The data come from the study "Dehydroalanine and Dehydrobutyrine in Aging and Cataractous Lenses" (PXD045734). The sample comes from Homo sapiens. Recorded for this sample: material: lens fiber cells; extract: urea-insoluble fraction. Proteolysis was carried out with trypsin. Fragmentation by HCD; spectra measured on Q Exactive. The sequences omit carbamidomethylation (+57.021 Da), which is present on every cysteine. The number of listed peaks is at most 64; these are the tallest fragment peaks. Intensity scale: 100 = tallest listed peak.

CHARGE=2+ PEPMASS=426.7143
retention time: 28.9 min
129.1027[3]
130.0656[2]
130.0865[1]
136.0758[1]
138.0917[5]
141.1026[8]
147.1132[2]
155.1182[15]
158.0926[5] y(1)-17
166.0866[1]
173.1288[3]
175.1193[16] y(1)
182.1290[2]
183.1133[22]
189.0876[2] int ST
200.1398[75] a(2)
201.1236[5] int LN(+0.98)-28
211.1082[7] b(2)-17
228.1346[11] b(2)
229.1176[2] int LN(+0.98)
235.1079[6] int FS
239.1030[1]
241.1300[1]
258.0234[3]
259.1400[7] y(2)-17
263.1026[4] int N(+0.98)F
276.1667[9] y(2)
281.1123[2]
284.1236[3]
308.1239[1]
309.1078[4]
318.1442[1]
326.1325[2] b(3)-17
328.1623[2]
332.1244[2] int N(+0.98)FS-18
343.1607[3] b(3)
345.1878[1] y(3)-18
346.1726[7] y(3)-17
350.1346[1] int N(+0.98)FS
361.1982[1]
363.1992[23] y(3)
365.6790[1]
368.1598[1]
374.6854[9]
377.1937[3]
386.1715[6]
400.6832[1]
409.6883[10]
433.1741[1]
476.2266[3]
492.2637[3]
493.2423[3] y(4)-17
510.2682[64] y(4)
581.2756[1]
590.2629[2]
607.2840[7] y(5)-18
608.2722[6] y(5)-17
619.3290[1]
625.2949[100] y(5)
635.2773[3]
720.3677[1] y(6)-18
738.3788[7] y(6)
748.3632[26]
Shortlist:
1. NLN(+0.98)FSTR: 99%
Modified residues: deamidation on N3; Calculated mass: 851.4137 Da; Bond coverage: 6 of 6; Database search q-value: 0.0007; Protein's organism: Homo sapiens; Observed mass: 851.414 Da